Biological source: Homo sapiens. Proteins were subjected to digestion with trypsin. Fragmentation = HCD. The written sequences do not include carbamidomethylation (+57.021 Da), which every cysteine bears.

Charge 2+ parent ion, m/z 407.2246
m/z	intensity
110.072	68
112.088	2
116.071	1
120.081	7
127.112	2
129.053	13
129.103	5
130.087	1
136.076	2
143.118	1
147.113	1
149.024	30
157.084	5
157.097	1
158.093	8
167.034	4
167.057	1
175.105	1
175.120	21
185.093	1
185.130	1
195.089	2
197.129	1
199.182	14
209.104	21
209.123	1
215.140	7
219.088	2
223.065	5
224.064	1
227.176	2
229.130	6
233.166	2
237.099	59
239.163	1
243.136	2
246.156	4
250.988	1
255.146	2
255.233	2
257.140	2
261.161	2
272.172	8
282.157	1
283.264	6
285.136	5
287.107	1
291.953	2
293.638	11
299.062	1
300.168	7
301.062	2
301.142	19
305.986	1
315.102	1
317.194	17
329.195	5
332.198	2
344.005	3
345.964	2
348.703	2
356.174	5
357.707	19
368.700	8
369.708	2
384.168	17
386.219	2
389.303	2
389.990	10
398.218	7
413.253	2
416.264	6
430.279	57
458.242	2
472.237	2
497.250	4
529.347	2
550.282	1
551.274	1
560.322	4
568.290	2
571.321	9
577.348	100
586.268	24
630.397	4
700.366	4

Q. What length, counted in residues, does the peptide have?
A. It has 7 residues.

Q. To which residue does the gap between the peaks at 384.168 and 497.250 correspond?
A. The gap comes to 113.082. The residue that fits is leucine or isoleucine (L/I), residue mass 113.084.

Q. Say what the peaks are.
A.
175.120 → y1
246.156 → y2
317.194 → y3
430.279 → y4
577.348 → y5
357.707 → y6^2+
237.099 → b2
384.168 → b3
497.250 → b4
568.290 → b5
158.093 → y1-NH3
229.130 → y2-NH3
300.168 → y3-NH3
413.253 → y4-NH3
560.322 → y5-NH3
219.088 → b2-H2O
550.282 → b5-H2O
209.104 → a2
356.174 → a3
398.218 → p-H2O^2+
185.130 → internal IA
233.166 → internal FI-CO
257.140 → internal HF-CO
261.161 → internal FI
285.136 → internal HF
332.198 → internal FIA
110.072 → imm(H)
112.088 → imm(R-NH3)
120.081 → imm(F)

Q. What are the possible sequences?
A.
1. (+42.01)-GHFIAAR: 99%

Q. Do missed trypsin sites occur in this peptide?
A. No missed sites.